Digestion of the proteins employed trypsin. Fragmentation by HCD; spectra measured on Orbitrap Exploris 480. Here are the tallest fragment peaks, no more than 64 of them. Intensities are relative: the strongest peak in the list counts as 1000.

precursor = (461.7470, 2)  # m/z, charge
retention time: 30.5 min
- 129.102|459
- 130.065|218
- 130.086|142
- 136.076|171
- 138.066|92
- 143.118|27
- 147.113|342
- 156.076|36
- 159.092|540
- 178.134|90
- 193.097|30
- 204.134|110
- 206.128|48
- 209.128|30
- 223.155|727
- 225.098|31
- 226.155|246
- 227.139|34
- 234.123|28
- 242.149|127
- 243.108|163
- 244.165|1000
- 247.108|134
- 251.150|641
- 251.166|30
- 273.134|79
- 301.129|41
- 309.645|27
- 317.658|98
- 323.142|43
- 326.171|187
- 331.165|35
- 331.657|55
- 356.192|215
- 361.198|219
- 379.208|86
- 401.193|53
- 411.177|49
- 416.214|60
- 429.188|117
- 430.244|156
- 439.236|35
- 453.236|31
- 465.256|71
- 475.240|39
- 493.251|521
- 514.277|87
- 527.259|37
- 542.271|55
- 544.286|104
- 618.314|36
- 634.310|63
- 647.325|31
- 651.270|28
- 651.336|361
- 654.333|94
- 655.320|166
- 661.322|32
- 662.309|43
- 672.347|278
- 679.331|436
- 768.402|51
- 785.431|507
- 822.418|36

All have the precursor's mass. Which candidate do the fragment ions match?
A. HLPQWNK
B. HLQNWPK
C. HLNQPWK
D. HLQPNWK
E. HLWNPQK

B - HLQNWPK. Count of matched b and y ions: 4 for A, 10 for B, 6 for C, 6 for D and 4 for E.

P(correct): 0.99
Matched peaks:
244.165,y2
223.155,a2
251.150,b2
159.092,imm(W)
493.251,b4
785.431,y6
129.102,y1-H2O
679.331,b5
651.336,a5
147.113,y1
672.347,y5
226.155,y2-H2O
361.198,b3-H2O
356.192,internal LQN
655.320,y5-NH3
243.108,internal QN
430.244,y3
130.086,y1-NH3
242.149,internal LQ
429.188,internal QNW
544.286,y4
379.208,b3
273.134,internal NW-CO
465.256,a4
542.271,internal LQNW
331.657,b5-NH3++
768.402,y6-NH3
662.309,b5-NH3
301.129,internal NW
475.240,b4-H2O
527.259,y4-NH3
331.165,b5-H2O++
227.139,y2-NH3
661.322,b5-H2O
453.236,precursor-NH3++